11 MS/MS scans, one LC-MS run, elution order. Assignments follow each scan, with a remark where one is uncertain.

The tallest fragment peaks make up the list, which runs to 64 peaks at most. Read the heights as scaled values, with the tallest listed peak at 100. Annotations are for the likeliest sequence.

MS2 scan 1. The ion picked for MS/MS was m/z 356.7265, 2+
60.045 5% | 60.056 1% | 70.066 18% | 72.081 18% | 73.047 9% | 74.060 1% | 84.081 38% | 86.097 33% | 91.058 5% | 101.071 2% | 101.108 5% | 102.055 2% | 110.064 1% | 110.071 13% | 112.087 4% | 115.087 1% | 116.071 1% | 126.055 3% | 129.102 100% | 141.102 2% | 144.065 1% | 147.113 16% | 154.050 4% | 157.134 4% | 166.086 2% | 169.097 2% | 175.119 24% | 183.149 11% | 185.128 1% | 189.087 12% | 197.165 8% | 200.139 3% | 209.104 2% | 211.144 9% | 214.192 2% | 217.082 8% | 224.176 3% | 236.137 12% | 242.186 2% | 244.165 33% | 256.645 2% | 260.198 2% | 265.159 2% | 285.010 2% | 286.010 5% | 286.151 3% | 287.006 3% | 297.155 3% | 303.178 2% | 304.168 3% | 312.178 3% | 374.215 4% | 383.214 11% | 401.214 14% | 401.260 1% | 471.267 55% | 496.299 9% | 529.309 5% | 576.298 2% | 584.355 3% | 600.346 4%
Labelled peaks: none made
Top candidate: no reliable match
Measured neutral mass: 711.438 Da

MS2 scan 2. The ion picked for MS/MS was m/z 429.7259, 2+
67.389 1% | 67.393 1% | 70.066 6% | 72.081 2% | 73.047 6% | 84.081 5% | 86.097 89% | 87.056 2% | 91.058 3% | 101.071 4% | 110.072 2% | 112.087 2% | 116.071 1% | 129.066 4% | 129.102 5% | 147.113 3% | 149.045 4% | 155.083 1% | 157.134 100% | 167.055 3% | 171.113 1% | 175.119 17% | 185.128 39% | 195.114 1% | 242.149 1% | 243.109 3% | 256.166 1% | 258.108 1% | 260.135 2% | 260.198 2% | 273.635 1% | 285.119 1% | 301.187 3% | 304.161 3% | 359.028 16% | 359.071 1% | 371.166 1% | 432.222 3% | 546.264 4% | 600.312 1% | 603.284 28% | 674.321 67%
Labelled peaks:
- 157.134: a2
- 86.097: L/I immonium
- 674.321: y6
- 185.128: b2
- 175.119: y1
- 101.071: Q immonium
- 432.222: y3
- 243.109: internal GNA
- 304.161: y2
- 87.056: N immonium
- 112.087: R-NH3 immonium
- 371.166: internal GNAQ
- 242.149: b3
- 171.113: internal IG
- 258.108: internal QE
Top candidate: AIGNAQER (confidence 0.35)
Measured neutral mass: 857.437 Da

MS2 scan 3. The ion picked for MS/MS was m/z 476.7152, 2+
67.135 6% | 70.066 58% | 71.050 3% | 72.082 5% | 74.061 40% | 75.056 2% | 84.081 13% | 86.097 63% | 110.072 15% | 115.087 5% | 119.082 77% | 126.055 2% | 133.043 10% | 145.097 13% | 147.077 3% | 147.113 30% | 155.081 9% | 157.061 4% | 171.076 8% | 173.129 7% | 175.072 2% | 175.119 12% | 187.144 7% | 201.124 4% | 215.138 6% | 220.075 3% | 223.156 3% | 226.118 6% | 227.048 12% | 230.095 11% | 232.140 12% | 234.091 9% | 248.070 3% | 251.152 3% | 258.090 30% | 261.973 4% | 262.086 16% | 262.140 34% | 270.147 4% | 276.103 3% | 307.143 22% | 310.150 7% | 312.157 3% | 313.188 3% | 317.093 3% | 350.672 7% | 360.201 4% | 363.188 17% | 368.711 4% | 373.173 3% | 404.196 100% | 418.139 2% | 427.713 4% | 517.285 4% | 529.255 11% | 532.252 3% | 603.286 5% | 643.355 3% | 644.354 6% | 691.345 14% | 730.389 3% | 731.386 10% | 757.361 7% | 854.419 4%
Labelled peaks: none made
Top candidate: unassigned
Measured neutral mass: 951.416 Da

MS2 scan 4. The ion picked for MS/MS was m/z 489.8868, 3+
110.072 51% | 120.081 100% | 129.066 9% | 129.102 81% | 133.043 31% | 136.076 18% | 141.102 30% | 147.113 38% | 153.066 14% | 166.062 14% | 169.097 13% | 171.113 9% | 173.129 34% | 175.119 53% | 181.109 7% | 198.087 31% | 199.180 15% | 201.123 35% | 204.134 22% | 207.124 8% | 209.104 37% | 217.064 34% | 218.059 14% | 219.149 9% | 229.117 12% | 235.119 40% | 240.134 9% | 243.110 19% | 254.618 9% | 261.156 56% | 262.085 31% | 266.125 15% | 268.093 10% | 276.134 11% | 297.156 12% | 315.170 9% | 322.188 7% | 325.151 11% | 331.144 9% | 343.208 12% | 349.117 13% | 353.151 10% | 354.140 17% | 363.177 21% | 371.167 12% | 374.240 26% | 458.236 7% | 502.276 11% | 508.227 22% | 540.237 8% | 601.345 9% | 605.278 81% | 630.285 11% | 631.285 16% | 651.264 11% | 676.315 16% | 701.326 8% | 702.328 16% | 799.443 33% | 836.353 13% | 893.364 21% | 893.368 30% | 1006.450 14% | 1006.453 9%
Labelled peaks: none made
Top candidate: no confident match
Measured neutral mass: 1466.639 Da

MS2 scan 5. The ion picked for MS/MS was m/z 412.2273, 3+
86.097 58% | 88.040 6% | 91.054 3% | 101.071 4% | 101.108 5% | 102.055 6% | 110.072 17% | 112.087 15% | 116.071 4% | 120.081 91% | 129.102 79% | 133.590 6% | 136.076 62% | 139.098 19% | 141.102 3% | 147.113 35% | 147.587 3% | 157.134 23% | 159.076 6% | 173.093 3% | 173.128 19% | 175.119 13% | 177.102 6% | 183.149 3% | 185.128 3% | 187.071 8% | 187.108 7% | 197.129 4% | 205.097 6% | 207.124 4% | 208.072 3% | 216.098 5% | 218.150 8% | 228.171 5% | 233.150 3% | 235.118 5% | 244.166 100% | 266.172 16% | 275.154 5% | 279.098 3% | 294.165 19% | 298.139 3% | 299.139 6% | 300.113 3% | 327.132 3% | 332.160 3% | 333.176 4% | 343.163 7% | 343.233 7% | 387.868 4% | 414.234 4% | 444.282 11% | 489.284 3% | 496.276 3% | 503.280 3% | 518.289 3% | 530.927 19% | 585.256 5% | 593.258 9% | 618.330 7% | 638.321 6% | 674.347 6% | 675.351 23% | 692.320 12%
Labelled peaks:
- 244.166: y2
- 129.102: y1-H2O
- 136.076: Y immonium
- 147.113: y1
- 692.320: b6
- 444.282: y4
- 343.233: y3
- 102.055: E immonium
- 88.040: D immonium
- 228.171: b2
- 101.108: K immonium
- 414.234: b4
Top candidate: VKGEYDVTVPK (confidence 0.95)
Monoisotopic mass: 1233.6605 Da | Cleavages seen: 7 of 10 | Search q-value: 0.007 | Measured neutral mass: 1233.660 Da | Order not fixed by the main ion series: V1-K2, G3-E4, Y5-D6

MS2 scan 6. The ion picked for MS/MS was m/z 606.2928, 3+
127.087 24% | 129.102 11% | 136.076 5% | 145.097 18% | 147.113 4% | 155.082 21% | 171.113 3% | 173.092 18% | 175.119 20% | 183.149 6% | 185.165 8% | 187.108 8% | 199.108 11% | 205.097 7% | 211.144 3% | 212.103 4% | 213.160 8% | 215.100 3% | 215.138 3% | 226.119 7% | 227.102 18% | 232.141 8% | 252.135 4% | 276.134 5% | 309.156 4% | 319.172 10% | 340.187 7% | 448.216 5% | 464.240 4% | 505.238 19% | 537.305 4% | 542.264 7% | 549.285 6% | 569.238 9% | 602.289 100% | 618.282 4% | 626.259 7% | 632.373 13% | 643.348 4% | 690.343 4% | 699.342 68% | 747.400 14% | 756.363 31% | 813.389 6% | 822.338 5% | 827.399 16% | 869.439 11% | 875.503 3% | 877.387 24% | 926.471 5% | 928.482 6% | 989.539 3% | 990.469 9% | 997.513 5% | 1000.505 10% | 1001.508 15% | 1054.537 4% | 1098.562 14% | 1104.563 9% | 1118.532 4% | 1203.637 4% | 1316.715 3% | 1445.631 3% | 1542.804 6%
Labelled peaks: none made
Top candidate: no reliable match
Measured neutral mass: 1815.857 Da

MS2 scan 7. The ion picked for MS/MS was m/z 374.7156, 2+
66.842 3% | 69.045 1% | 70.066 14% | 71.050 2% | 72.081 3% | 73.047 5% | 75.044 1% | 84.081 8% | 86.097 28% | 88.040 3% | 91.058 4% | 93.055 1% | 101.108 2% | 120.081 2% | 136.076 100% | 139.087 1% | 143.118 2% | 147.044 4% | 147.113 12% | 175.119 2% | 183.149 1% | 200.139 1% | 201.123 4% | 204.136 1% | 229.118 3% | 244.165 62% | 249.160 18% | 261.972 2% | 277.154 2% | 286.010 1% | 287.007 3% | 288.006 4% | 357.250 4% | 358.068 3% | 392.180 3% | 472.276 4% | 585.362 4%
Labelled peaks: none made
Top candidate: not identified
Measured neutral mass: 747.417 Da

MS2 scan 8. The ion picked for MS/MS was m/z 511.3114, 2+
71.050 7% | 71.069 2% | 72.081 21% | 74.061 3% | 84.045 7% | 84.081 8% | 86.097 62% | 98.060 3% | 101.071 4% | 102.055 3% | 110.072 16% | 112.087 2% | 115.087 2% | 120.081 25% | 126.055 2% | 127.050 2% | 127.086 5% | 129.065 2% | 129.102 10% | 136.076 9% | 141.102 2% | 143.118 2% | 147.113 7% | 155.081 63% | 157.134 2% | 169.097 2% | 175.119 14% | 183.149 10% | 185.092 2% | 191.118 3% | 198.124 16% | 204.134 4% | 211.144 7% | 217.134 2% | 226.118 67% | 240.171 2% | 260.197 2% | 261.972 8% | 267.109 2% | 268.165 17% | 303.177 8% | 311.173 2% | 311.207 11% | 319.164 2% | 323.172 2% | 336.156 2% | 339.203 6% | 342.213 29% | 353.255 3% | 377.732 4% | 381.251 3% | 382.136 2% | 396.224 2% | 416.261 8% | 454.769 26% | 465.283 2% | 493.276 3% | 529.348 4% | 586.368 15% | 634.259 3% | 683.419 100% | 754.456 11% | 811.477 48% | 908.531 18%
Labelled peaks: none made
Top candidate: none found
Measured neutral mass: 1020.608 Da

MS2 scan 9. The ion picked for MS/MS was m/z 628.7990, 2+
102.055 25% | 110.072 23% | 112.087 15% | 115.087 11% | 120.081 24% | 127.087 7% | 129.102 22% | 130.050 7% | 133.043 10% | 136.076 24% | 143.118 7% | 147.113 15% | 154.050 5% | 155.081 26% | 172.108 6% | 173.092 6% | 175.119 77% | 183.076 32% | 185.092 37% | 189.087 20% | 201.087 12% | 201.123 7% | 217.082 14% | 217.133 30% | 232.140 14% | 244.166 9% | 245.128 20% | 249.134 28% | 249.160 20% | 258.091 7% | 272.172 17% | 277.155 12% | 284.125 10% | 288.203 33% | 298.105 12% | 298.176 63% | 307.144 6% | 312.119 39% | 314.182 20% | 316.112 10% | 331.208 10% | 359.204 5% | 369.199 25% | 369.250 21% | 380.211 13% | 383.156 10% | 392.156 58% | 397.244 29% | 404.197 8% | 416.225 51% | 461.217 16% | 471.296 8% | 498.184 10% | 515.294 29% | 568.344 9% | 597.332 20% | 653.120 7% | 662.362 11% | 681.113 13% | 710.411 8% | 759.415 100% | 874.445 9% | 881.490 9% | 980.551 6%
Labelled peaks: none made
Top candidate: not identified
Measured neutral mass: 1255.583 Da

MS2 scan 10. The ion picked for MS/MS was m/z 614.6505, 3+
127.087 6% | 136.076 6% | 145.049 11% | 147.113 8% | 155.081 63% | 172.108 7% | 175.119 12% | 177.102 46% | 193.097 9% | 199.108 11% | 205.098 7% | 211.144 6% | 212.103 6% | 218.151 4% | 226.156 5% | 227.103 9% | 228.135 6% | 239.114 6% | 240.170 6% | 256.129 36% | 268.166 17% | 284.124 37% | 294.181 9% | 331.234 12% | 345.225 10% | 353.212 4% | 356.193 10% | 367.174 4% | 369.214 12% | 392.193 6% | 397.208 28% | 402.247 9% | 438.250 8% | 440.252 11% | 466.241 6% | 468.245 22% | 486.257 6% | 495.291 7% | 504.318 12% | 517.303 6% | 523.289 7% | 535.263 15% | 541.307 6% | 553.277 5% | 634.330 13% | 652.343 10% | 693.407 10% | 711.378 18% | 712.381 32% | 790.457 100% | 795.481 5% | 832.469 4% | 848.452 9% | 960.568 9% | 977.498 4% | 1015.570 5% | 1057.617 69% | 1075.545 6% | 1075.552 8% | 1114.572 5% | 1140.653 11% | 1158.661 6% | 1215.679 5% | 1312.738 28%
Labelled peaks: none made
Top candidate: none found
Measured neutral mass: 1840.930 Da
A peptide near this m/z would explain some peaks: HTQVSVLPEGGETPLFK/3 at m/z 613.66, with y1 147.113, b2 239.114, y2 294.181, b3 367.174, b4 466.241, y4 504.318, b5 553.277, b6 652.343, y8 848.452, y9 977.498

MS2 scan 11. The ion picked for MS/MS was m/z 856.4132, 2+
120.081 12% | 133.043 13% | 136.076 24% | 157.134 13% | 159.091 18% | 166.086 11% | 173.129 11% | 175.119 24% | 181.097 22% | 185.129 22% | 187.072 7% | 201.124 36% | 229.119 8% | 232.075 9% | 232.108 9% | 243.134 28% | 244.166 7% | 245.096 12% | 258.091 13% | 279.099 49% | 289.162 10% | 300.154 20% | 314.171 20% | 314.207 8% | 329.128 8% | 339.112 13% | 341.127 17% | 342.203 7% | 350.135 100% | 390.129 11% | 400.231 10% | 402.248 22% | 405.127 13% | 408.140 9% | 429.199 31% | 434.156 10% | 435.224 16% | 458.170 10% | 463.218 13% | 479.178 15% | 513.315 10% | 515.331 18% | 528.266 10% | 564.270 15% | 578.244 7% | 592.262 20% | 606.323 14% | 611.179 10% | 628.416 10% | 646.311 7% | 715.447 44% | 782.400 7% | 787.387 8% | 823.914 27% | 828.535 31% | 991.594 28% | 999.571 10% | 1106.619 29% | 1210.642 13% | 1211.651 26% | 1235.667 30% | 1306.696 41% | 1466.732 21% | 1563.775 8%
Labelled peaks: none made
Top candidate: no confident match
Measured neutral mass: 1710.812 Da

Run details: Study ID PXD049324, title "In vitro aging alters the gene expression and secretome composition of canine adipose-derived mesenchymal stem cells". The sample was obtained from Canis lupus familiaris. Sample details: strain: adipose-derived mesenchymal stem cells; material: secretome (conditioned culture medium); health: healthy donor; medium: serum-free DMEM low glucose, 48 h; extract: TCA/deoxycholate protein precipitation, trypsin digest. The proteins were cleaved with trypsin. The instrument used was Q Exactive Plus.